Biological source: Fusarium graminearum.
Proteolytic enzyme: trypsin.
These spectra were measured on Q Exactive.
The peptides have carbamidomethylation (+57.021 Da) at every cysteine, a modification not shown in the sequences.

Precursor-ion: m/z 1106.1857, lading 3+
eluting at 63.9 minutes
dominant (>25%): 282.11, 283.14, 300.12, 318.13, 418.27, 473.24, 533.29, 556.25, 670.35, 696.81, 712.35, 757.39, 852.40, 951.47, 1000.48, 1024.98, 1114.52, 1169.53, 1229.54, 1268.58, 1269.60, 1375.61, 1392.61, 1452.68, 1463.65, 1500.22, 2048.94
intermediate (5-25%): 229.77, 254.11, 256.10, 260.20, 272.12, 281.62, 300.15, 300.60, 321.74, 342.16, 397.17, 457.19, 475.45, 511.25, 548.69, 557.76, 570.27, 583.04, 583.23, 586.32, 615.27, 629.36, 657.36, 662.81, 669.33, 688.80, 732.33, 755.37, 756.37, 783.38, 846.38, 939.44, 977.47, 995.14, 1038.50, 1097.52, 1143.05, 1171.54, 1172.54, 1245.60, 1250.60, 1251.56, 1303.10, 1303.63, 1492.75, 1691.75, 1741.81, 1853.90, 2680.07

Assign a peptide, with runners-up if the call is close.
[Acetyl]-TSSPANLDFGHVPFLDLAYDNNESHDSALK
P(correct): 99%

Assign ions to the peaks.
254.11 int SSP-18; 260.20 y2; 272.12 int SSP; 283.14 int PAN; 300.12 b3-18; 318.13 b3; 342.16 int FGH; 397.17 b4-18; 418.27 y4; 473.24 int PFLD; 511.25 int PANLD; 533.29 y5; 557.76 y10^2; 583.23 b6-17; 586.32 int PFLDL; 615.27 y11^2; 657.36 int PFLDLA; 670.35 y6; 696.81 y12^2; 732.33 y13^2; 757.39 y7; 846.38 y15^2; 1000.48 y9; 1024.98 y18^2; 1114.52 y10; 1143.05 y20^2; 1169.53 b11; 1171.54 y21^2; 1229.54 y11; 1250.60 b12-18; 1251.56 b12-17; 1268.58 b12; 1392.61 y12; 1463.65 y13; 1500.22 y27^2; 1691.75 y15; 1853.90 b17; 2048.94 y18

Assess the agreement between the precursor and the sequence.
Referenced to the computed m/z of 1106.1846, the error is +1.0 ppm.

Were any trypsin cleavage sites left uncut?
Zero missed sites.

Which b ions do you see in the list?
b3, b11, b12 and b17.

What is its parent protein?
ethanolamine kinase (FUG_LOCUS580582, A0A2H3GAL5, Gibberella zeae), residues 2 to 31.